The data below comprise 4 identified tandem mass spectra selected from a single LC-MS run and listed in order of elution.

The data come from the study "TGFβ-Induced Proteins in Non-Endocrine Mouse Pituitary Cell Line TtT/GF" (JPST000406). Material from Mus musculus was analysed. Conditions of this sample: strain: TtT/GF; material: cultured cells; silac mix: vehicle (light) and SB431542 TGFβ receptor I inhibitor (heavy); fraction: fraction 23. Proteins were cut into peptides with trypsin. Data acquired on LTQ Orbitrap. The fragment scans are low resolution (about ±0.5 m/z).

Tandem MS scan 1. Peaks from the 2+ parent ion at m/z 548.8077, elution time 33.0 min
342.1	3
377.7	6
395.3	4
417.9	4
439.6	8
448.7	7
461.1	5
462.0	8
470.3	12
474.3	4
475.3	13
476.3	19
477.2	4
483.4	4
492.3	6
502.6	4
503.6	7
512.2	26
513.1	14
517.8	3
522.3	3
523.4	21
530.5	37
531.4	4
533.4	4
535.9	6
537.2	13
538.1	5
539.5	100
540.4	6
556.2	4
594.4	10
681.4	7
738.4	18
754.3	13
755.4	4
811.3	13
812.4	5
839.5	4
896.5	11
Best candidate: LSGTGSAGATIR(+6)
Est. probability: 99%
Peaks accounted for: y3 at 395.3 | y5 at 523.4 | y6 at 594.4 | y7 at 681.4 | y8 at 738.4 | y9 at 839.5 | y10 at 896.5 | y11^2+ at 492.3 | b7-H2O at 556.2 | a6 at 475.3 | parent-H2O^2+ at 539.5

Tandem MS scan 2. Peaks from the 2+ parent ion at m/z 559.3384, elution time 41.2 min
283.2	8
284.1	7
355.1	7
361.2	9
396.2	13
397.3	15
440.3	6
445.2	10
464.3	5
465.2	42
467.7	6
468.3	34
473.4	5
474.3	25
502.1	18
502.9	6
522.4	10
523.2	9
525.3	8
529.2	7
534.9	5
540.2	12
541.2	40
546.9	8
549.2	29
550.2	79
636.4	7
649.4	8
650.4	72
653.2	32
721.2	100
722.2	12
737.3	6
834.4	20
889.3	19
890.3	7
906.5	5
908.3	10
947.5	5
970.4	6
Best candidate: AVLIAGQPGTGK(+6)
Est. probability: 99%
Peaks accounted for: y5 at 465.2 | y7 at 650.4 | y8 at 721.2 | y8^2+ at 361.2 | y9 at 834.4 | y10^2+ at 474.3 | b4 at 397.3 | b5 at 468.3 | b6 at 525.3 | b7 at 653.2 | b10 at 908.3 | b7-NH3 at 636.4 | a5 at 440.3 | parent-H2O^2+ at 550.2 | y8 M+1 at 722.2

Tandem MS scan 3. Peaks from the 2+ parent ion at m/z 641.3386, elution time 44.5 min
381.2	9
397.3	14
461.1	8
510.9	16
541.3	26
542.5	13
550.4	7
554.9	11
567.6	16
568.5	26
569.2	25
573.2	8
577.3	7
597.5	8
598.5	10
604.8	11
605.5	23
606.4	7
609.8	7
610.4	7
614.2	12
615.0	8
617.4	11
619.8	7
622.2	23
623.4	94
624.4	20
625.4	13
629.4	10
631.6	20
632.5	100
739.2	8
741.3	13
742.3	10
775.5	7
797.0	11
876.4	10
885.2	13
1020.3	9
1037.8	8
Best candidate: FNGSHVVGSPFK(+6)
Est. probability: 99%
Peaks accounted for: y5 at 541.3 | y7 at 739.2 | y8 at 876.4 | y10^2+ at 510.9 | b7 at 741.3 | y6-NH3 at 623.4 | parent-H2O^2+ at 632.5 | y6-NH3 M+1 at 624.4

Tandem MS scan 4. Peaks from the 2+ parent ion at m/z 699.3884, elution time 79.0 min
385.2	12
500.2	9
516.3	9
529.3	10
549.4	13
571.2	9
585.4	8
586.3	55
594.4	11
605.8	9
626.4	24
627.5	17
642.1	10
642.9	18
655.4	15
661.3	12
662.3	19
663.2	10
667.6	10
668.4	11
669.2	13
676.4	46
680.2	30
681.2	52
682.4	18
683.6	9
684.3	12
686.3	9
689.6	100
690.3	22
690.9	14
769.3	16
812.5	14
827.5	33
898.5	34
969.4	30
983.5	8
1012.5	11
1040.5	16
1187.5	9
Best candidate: LPFAAAQIGNSFR(+6)
Est. probability: 99%
Peaks accounted for: y4 at 529.3 | y5 at 586.3 | y7 at 827.5 | y8 at 898.5 | y9 at 969.4 | y10 at 1040.5 | y11 at 1187.5 | y11^2+ at 594.4 | y12^2+ at 642.9 | b5 at 500.2 | b6 at 571.2 | b8 at 812.5 | b10 at 983.5 | parent-H2O^2+ at 690.3